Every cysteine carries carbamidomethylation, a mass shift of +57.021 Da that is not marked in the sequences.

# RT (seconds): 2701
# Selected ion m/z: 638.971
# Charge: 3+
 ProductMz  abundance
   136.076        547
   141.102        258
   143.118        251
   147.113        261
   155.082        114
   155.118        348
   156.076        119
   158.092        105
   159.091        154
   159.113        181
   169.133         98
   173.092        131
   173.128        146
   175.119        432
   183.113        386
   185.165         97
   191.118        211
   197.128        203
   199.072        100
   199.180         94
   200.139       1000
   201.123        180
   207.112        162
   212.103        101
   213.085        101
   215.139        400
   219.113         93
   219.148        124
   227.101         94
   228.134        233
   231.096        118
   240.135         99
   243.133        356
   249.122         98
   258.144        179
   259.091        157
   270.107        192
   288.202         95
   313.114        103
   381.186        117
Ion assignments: 136.076 (Y immonium), 147.113 (y1+), 200.139 (a2+), 228.134 (b2+), 258.144 (y2-H2O+)
What it could be:
1) NILEASFNTDYEEIEK, tentative
Observed mass: 1913.891 Da

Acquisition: For digestion, trypsin was used. Precursor fragmentation: HCD.